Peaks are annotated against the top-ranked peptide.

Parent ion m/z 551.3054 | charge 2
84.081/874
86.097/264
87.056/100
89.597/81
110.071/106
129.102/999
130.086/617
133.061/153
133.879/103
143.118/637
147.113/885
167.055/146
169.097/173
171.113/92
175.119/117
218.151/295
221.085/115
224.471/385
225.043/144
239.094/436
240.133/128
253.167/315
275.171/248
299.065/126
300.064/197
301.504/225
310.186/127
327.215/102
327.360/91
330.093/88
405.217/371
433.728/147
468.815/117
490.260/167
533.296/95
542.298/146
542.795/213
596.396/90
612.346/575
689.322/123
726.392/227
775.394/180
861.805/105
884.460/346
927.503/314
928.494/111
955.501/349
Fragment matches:
147.113,y1
218.151,y2
275.171,y3
490.260,y5
775.394,y8
171.113,b1
327.215,b2
612.346,b5
726.392,b6
884.460,b8
955.501,b9
129.102,y1-H2O
130.086,y1-NH3
310.186,b2-NH3
405.217,b7-H2O++
433.728,b8-H2O++
143.118,a1
927.503,a9
542.298,precursor-H2O++
542.795,precursor-NH3++
84.081,imm K-NH3
86.097,imm L/I
87.056,imm N
Proposed peptide: [+57.0215]-LRVADNTGAK
Certainty: fairly confident
Modified residues: carbamidomethylation on the N-terminus; Formula: C45H80N16O16; Error: +2.2 ppm; Explained intensity: 69%; Bond coverage: 7 of 9; Protein's organism: Streptomyces peucetius; Measured neutral mass: 1100.596 Da

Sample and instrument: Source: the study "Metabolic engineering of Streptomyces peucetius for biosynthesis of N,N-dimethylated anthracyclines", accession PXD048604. Taxonomy: Streptomyces peucetius subsp. caesius. Digestion of the proteins employed trypsin. Instrument: Q Exactive HF, HCD.